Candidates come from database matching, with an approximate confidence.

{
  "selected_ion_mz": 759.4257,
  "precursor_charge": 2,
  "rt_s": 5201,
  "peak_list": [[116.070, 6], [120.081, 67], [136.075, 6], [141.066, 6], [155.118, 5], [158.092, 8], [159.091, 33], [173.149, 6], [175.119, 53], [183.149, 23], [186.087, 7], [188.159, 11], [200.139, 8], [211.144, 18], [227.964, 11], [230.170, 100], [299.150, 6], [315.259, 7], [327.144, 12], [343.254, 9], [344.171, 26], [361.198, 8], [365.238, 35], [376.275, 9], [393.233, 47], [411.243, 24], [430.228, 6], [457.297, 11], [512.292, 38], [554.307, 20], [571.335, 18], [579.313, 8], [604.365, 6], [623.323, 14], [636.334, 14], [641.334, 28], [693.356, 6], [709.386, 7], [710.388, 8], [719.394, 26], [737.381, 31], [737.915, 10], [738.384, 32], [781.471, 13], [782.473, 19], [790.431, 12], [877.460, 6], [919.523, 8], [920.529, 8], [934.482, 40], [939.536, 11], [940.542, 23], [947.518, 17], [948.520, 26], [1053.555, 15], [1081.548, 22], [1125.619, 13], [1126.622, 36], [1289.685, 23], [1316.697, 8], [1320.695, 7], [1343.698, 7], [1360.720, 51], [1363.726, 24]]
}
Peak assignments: 175.119 y1 | 361.198 y2 | 571.335 y4 | 781.471 y6 | 939.536 y8 | 1125.619 y9 | 393.233 b1 | 579.313 b2 | 636.334 b3 | 737.381 b4 | 947.518 b6 | 158.092 y1-NH3 | 344.171 y2-NH3 | 554.307 y4-NH3 | 365.238 a1 | 709.386 a4 | 919.523 a6 | 136.075 imm(Y) | 159.091 imm(W) | 230.170 whole tag | 920.529 a6 M+1
ID: [+229.1629]-YWGTPIPIWR
How sure: firm
Other possibilities: -
Mods: a TMT 6/10/11-plex tag on the N-terminus; Chemical formula: C73[13C]4H109N16[15N]O15; Calculated mass: 1516.8394 Da; Precursor error: -1.7 ppm; Explained intensity: 40%; Bond coverage: 7 of 9; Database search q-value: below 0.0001; Precursor neutral mass: 1516.837 Da; Order taken from the database: P5-I6, P7-I8

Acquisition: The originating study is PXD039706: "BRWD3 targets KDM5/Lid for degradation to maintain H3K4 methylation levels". The biological material was derived from Drosophila melanogaster. The sample: material: embryos; time: 18-24 h after egg laying; extract: anti-HA immunoprecipitation; mixed conditions: BRWD3-HA IP and Oregon-R control IP, 3 replicates each. Enzyme: trypsin. Fragmentation: HCD; instrument: Orbitrap Fusion.